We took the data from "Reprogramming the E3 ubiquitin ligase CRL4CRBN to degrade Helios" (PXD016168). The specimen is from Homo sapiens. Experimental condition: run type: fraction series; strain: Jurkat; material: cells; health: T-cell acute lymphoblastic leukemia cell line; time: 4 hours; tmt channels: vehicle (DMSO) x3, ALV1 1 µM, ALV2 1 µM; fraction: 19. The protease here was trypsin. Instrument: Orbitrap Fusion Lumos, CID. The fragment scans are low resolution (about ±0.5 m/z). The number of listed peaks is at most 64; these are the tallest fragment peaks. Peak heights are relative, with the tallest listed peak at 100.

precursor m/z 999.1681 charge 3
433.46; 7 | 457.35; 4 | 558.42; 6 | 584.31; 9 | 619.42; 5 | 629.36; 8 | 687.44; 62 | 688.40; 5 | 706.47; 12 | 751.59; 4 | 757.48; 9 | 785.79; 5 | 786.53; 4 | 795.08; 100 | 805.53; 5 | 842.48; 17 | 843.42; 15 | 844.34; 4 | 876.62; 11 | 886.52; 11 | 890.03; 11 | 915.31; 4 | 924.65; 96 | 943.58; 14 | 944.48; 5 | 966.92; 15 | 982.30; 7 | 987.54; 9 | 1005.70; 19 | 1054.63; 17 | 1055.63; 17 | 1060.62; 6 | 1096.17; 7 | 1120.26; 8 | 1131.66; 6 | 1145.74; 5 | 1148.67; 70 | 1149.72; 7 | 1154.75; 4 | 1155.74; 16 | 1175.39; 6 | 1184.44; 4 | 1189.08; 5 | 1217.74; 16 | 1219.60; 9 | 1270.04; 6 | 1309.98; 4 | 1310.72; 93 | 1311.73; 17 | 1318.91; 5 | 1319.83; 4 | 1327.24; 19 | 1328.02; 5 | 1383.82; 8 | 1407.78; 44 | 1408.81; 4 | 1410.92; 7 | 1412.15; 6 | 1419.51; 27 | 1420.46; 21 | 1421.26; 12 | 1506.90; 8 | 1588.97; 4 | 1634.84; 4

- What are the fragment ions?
  m/z 433.46: y2
m/z 619.42: y3
m/z 706.47: y4
m/z 805.53: y5
m/z 876.62: y6
m/z 1005.70: y7
m/z 1217.74: y9
m/z 687.44: y10++
m/z 751.59: y12++
m/z 1588.97: y13
m/z 795.08: y13++
m/z 924.65: y16++
m/z 982.30: y17++
m/z 1120.26: y19++
m/z 1184.44: y20++
m/z 1219.60: y21++
m/z 1327.24: y23++
m/z 457.35: b2
m/z 558.42: b3
m/z 629.36: b4
m/z 757.48: b5
m/z 886.52: b6
m/z 1148.67: b8
m/z 1407.78: b11
m/z 890.03: b15++
m/z 1060.62: b18++
m/z 1096.17: b19++
m/z 1145.74: b20++
m/z 1189.08: b21++
m/z 1310.72: b23++
m/z 1131.66: b8-NH3
m/z 1149.72: b8 iso1
m/z 1408.81: b11 iso1

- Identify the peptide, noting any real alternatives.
  [+229.1629]-INTAQEFDGSDSGARPDEAVSWGK[+229.1629], 0.99

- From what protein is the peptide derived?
  Deoxyhypusine synthase (DHPS, P49366), residues 306 to 329.

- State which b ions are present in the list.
  b2, b3, b4, b5, b6, b8, b11, b15, b18, b19, b20, b21 and b23.

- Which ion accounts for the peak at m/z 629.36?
  mz=629.36; ion=b4; description=the first 4 residues (INTA), charge 1+

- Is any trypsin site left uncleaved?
  No.